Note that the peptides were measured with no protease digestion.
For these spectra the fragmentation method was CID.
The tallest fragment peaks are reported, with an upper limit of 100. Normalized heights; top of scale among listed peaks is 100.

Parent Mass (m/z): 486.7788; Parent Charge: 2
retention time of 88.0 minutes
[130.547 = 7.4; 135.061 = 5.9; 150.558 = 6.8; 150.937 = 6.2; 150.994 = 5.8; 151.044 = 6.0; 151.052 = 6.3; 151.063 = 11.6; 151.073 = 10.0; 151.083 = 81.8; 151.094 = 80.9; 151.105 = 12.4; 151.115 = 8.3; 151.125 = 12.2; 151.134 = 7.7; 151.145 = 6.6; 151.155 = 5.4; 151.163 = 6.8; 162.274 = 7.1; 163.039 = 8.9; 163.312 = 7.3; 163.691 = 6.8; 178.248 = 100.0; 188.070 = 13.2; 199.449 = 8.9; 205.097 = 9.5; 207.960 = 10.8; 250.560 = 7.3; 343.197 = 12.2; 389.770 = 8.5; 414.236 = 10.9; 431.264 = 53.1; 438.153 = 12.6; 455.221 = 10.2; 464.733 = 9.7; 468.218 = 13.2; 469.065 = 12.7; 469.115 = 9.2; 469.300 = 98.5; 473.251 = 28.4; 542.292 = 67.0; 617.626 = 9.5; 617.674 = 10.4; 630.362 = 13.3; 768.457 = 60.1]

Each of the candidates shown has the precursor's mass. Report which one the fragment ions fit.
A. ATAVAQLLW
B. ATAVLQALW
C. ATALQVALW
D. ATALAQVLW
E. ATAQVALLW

(A)
Counting the matched b and y ions gives 7 for A, 4 for B, 2 for C, 2 for D and 4 for E.

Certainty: near certain
Ion assignments: 542.29 [b(6)]; 768.46 [b(8)]; 431.26 [y(3)]; 630.36 [y(5)]; 343.20 [b(4)]; 414.24 [b(5)]; 205.10 [y(1)]